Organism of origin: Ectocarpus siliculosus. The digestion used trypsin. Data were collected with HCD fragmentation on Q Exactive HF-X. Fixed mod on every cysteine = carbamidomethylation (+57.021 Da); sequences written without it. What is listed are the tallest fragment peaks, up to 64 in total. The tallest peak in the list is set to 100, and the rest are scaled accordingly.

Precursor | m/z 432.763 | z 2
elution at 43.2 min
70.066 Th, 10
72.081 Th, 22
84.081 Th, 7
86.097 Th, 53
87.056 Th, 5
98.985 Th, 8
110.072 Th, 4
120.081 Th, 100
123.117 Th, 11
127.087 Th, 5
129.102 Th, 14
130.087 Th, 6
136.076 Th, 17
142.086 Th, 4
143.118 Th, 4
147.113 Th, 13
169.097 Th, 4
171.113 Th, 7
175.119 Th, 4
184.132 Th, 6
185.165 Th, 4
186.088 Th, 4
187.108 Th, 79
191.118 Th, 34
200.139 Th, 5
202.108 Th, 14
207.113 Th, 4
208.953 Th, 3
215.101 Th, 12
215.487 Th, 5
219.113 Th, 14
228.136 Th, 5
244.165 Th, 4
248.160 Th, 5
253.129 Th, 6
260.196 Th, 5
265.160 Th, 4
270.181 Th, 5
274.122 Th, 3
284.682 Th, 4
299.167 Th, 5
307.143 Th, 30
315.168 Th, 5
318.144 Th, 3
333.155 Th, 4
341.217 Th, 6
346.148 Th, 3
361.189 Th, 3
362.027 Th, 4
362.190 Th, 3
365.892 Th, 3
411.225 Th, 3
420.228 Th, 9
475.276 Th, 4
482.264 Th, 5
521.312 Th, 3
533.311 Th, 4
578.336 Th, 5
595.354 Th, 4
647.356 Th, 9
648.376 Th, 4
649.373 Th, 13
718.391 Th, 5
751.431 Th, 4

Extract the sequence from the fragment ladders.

The neutral mass of the precursor (m/z 432.763, 2+) is 863.511 Da.

In the y series, reading runs from the C-terminus and begins at water plus a proton (19.018):
y1 147.113: +128.095 = K
y2 248.160: +101.047 = T
y3 411.225: +163.065 = Y
y4 482.264: +71.039 = A
y5 595.354: +113.090 = L/I
y7 751.431: +156.077 = perhaps G + V (order unknown)
Last y ion to whole peptide (MH+): 113.09 = L/I

Reading the b ions from the N-terminus, with a proton (1.007) as the start:
b2 171.113: +170.106 = perhaps A + V, or G + L/I (order unknown)
b3 270.181: +99.068 = V

The complement of y 751.431 lies 57.02 from b 171.113: G

The peptide matched here is LGVIAYTK; its mass is calculated as 863.512 Da. Note that the steps do not separate L from I.

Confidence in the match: confident
Marked peaks:
72.081: imm. V
84.081: imm. K-NH3
86.097: imm. L/I
129.102: y(1)-H2O
130.087: y(1)-NH3
136.076: imm. Y
143.118: a(2)
147.113: y(1)
171.113: b(2)
248.160: y(2)
270.181: b(3)
341.217: int(GVIA)
411.225: y(3)
482.264: y(4)
595.354: y(5)
751.431: y(7)
Likely also present: FANLICK, charge 2, m/z 433.23; its peaks: b(2) 219.113, y(2) 307.143, b(3) 333.155, y(3) 420.228, y(4) 533.311, y(5) 647.356, y(6) 718.391